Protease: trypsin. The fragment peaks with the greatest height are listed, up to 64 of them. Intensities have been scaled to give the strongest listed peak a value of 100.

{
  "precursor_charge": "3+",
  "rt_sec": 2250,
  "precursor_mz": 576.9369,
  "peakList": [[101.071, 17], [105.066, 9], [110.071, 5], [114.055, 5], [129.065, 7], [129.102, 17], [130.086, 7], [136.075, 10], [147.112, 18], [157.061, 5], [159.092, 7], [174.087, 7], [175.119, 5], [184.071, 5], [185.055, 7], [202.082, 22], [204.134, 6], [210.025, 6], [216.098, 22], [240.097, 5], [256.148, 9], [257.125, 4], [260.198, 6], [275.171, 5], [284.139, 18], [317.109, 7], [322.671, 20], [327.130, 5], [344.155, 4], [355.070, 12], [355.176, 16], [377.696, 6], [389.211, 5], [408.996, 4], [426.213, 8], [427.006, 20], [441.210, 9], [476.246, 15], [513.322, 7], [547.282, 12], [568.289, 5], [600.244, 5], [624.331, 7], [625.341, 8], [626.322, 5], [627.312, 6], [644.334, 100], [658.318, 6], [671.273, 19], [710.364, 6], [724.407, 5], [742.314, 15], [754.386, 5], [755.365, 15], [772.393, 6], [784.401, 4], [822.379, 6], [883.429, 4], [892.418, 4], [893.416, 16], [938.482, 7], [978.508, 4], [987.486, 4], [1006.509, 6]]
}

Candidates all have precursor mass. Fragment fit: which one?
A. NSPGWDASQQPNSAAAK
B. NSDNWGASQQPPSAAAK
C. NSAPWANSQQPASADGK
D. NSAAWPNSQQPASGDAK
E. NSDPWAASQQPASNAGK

NSDPWAASQQPASNAGK, labeled E. b and y ion matches: 2 for A, 3 for B, 4 for C, 4 for D and 16 for E.

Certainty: confident
Assigned peaks:
m/z 101.071: imm Q
m/z 129.065: internal-AG
m/z 129.102: y1-H2O
m/z 130.086: y1-NH3
m/z 147.112: y1
m/z 159.092: imm W
m/z 174.087: a2
m/z 184.071: b2-H2O
m/z 185.055: b2-NH3
m/z 202.082: b2
m/z 204.134: y2
m/z 216.098: internal-SQ
m/z 256.148: internal-PW-CO
m/z 257.125: internal-QQ
m/z 275.171: y3
m/z 284.139: internal-PW
m/z 317.109: b3
m/z 322.671: y7²⁺
m/z 344.155: internal-SQQ
m/z 355.176: internal-PWA
m/z 377.696: y8-H2O²⁺
m/z 389.211: y4
m/z 426.213: internal-PWAA
m/z 441.210: internal-SQQP
m/z 476.246: y5
m/z 547.282: y6
m/z 600.244: b5
m/z 626.322: y7-H2O
m/z 627.312: y7-NH3
m/z 644.334: y7
m/z 658.318: y13²⁺
m/z 671.273: b6
m/z 742.314: b7
m/z 754.386: y8-H2O
m/z 755.365: y8-NH3
m/z 772.393: y8
m/z 883.429: y9-NH3
m/z 987.486: y10